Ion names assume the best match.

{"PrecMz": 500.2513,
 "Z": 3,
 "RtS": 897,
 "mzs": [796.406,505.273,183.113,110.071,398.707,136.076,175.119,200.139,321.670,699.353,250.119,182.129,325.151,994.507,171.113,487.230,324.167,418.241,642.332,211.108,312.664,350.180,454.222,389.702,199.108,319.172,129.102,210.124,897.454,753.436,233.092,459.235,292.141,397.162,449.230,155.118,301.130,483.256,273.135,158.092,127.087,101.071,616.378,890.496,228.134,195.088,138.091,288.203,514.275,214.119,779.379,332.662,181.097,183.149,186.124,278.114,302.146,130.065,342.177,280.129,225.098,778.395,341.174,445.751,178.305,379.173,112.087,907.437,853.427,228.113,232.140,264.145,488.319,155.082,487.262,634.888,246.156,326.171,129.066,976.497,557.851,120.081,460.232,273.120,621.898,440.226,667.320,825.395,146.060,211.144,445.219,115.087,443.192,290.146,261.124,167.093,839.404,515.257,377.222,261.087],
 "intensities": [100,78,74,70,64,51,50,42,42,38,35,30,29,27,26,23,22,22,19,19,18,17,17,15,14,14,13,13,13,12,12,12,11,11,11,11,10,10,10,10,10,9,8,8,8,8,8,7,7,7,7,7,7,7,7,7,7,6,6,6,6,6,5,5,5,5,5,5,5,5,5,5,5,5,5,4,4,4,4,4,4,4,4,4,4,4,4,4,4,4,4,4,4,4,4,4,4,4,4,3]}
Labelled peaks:
ion	m/z
y1	175.119
y2	232.140
y3	319.172
y4	418.241
y5	505.273
y6	642.332
y6++	321.670
y7	699.353
y7++	350.180
y8	796.406
y8++	398.707
y9	897.454
y9++	449.230
y10	994.507
b2	228.134
b3	342.177
y1-NH3	158.092
y3-NH3	302.146
y5-H2O	487.262
y6-H2O++	312.664
y7-H2O++	341.174
y8-H2O	778.395
y8-NH3	779.379
y8-H2O++	389.702
y9-H2O++	440.226
y10-H2O	976.497
b2-H2O	210.124
b2-NH3	211.108
b3-H2O	324.167
b3-NH3	325.151
b4-H2O	487.230
b8-H2O	839.404
a1	101.071
a2	200.139
internal PG-CO	127.087
internal PG	155.082
internal GH-CO	167.093
internal PT-CO	171.113
internal PT-H2O	181.097
internal VN-CO	186.124
internal GH	195.088
internal PT	199.108
internal VN	214.119
internal HS	225.098
internal NY-CO	250.119
internal YP	261.124
internal NY	278.114
internal PGH	292.141
internal PGHS	379.173
H immonium	110.071
R-NH3 immonium	112.087
Y immonium	136.076
Assignment: QVNYPTPGHSVSGR, confident
Share of listed intensity explained: 72%
Cleavages seen: 12 of 13
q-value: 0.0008
Protein match: Basement membrane-specific heparan sulfate proteoglycan core protein (O3P69_003490, A0AAW0UMJ9)
Residues: 1518-1531
Protein's organism: Scylla paramamosain
Cleavage: one end was not made by the enzyme
Residues the ladder does not order: Q1-V2

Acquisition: The sample material stems from Scylla paramamosain. Proteolytic enzyme: trypsin. Fragmentation: HCD; instrument: Orbitrap Fusion Lumos.